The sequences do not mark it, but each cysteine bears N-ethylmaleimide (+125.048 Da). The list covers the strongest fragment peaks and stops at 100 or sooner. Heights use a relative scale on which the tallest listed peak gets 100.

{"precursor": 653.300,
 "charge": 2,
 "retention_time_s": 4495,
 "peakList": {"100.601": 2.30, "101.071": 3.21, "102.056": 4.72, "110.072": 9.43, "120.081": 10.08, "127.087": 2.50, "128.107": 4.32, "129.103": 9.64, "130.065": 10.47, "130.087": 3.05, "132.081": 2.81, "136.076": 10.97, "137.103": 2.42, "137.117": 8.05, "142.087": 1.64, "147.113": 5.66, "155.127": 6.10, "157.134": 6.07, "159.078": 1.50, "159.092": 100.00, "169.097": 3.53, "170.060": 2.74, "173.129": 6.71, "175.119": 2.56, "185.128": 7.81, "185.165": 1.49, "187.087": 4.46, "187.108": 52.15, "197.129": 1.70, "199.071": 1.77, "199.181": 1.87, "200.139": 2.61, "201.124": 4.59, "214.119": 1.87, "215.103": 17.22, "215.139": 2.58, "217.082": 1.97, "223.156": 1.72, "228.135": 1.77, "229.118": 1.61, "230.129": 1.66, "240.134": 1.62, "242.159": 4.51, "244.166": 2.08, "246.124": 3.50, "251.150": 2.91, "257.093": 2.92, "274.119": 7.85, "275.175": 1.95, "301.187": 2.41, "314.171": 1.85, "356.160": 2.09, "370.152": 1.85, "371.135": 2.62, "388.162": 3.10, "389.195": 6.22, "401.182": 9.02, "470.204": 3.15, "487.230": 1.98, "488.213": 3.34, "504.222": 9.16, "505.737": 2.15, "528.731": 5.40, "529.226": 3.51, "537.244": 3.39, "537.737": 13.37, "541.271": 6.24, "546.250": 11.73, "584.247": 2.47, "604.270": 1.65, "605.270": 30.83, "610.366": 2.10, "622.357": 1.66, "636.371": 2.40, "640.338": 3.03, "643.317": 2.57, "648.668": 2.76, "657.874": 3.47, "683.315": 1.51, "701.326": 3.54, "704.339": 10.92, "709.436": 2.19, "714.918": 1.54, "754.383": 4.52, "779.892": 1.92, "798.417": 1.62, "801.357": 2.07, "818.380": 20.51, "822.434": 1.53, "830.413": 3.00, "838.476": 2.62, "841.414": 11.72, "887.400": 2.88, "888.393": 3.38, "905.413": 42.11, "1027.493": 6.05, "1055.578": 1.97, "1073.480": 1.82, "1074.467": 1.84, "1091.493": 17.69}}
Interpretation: DVWSNVTDM(ox)SK(+8) 0.99
Modified residues: oxidation on M9 and a heavy SILAC label on K11 | Formula: C48[13C]6H84N12[15N]2O21S | Calculated mass: 1304.5798 Da | Backbone bonds with an ion: 9 of 10 | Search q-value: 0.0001 | Source protein: Peroxisomal multifunctional enzyme type 2 (Mfe2, Q9VXJ0) | Position in protein: 275-285 | Taxon: Drosophila melanogaster | Observed mass: 1304.585 Da
Peaks accounted for:
y1-H2O: 137.117
y1: 155.127
W immonium: 159.092
internal VT-CO: 173.129
a2: 187.108
internal TD-H2O: 199.071
internal VT: 201.124
internal NV: 214.119
b2: 215.103
internal TD: 217.082
y2: 242.159
internal WS-CO: 246.124
internal WS: 274.119
internal WSN-H2O: 370.152
internal WSN: 388.162
y3: 389.195
b3: 401.182
b4-H2O: 470.204
internal VWSN: 487.230
b4: 488.213
y4: 504.222
y9-H2O²⁺: 537.244
y9-NH3²⁺: 537.737
y5-CH4SO: 541.271
y9²⁺: 546.250
b5-H2O: 584.247
y5: 605.270
y6-CH4SO: 640.338
b6-H2O: 683.315
b6: 701.326
y6: 704.339
y7-CH4SO: 754.383
y7-NH3: 801.357
y7: 818.380
y8-CH4SO: 841.414
y8-H2O: 887.400
y8-NH3: 888.393
y8: 905.413
y9-CH4SO: 1027.493
y9-H2O: 1073.480
y9-NH3: 1074.467
y9: 1091.493

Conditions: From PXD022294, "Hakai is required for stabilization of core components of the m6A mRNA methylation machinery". Sample organism: Drosophila melanogaster. Proteins were cut into peptides with trypsin. Measured on Q Exactive Plus (HCD).